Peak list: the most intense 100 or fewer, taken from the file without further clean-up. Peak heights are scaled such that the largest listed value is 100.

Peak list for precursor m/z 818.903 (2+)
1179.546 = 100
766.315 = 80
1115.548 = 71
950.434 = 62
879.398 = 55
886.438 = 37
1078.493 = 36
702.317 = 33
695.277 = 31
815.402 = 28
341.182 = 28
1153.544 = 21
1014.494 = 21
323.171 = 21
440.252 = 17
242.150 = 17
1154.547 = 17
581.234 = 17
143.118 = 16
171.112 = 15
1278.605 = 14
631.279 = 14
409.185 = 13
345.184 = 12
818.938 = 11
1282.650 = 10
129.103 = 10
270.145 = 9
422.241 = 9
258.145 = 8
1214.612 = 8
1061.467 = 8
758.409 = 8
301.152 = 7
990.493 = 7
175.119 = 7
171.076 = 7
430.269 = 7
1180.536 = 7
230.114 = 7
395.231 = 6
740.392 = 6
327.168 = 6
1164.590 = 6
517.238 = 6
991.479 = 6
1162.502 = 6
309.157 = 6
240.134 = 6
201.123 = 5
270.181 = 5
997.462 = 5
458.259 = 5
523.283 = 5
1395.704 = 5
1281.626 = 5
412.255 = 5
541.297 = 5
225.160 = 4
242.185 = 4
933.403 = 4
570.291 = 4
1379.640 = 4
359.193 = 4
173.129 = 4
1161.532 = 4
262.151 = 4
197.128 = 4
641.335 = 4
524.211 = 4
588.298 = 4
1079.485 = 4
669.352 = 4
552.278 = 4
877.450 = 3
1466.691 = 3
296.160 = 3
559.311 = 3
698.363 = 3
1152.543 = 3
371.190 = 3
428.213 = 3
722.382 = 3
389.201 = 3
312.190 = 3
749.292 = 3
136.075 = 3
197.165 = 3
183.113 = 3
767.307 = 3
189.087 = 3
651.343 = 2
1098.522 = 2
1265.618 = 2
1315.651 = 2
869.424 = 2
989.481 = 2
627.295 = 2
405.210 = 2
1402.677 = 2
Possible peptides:
  GISTVTQAIANGDM(+15.99)SR - 99%
Backbone bonds with an ion: 14 of 15
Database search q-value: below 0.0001
Source protein: histidine kinase (SMACR_00616, A0A8S8ZHC5)
Position in protein: 557-572
Organism: Sordaria macrospora
Precursor neutral mass: 1635.791 Da
Residues the ladder does not order: G1-I2
Explained peaks: 143.118 (a2), 171.076 (internal ST-H2O), 171.112 (b2), 173.129 (internal IS-CO), 175.119 (y1), 183.113 (internal IS-H2O), 189.087 (internal ST), 201.123 (internal IS), 230.114 (internal TQ), 240.134 (b3-H2O), 258.145 (b3), 262.151 (y2), 301.152 (internal TQA), 341.182 (b4-H2O), 359.193 (b4), 389.201 (internal STVT), 409.185 (y3), 430.269 (a5), 440.252 (b5-H2O), 458.259 (b5), 517.238 (y5-CH4SO), 524.211 (y4), 541.297 (b6-H2O), 559.311 (b6), 581.234 (y5), 631.279 (y6-CH4SO), 669.352 (b7-H2O), 695.277 (y6), 702.317 (y7-CH4SO), 740.392 (b8-H2O), 749.292 (y7-NH3), 758.409 (b8), 766.315 (y7), 815.402 (y8-CH4SO), 879.398 (y8), 886.438 (y9-CH4SO), 933.403 (y9-NH3), 950.434 (y9), 1014.494 (y10-CH4SO), 1061.467 (y10-NH3), 1078.493 (y10), 1115.548 (y11-CH4SO), 1161.532 (y11-H2O), 1179.546 (y11), 1214.612 (y12-CH4SO), 1278.605 (y12), 1315.651 (y13-CH4SO), 1466.691 (y14)

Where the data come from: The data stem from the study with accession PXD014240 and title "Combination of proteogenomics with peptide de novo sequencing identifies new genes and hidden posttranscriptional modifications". Sample source (organism): Sordaria macrospora. Sample details: strain: R19027 (wild type); genotype: wild type; genome: PRJNA391581; material: mycelium; time: 7 days; medium: BMM liquid medium; method: trypsin digestion, pH 8. Digested with trypsin.